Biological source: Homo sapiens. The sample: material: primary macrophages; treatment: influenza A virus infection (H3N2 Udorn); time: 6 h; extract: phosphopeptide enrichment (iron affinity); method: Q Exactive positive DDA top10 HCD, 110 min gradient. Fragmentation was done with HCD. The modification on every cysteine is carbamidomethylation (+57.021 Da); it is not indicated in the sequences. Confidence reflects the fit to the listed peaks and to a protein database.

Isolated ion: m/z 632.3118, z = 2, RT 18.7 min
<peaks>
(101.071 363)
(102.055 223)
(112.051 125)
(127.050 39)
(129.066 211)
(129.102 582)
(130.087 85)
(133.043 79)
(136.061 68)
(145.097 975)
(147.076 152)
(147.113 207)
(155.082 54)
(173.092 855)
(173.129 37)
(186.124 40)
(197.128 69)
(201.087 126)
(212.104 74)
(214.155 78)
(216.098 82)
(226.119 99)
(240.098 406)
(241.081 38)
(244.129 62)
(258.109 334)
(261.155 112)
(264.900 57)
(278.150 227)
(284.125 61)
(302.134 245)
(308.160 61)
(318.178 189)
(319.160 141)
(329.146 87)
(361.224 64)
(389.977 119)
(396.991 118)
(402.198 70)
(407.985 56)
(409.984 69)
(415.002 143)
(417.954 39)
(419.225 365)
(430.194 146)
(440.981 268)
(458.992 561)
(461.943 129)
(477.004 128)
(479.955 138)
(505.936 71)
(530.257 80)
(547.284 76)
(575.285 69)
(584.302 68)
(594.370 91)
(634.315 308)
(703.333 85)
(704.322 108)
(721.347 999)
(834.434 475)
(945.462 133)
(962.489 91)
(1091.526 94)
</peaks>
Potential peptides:
#1 TAEQISSQTGNK	very high, 99%
PTMs: none
Chemical formula: C50H86N16O22
Calculated monoisotopic mass: 1262.6103 Da
Precursor mass error: -1.0 ppm
Bonds covered: 10 of 11
Measured neutral mass: 1262.609 Da
Residues whose order the peaks leave open: T1-A2
Marked peaks: 101.071 (immonium Q); 102.055 (immonium E); 129.102 (y1-H2O); 130.087 (y1-NH3); 145.097 (a2); 147.113 (y1); 155.082 (b2-H2O); 173.092 (b2); 201.087 (internal AE); 216.098 (internal SQ); 240.098 (internal EQ-H2O); 244.129 (y2-NH3); 258.109 (internal EQ); 261.155 (y2); 284.125 (b3-H2O); 302.134 (b3); 318.178 (y3); 329.146 (internal AEQ); 402.198 (y4-NH3); 419.225 (y4); 430.194 (b4); 530.257 (y5-NH3); 547.284 (y5); 634.315 (y6); 703.333 (y7-H2O); 704.322 (y7-NH3); 721.347 (y7); 834.434 (y8); 945.462 (y9-NH3); 962.489 (y9); 1091.526 (y10)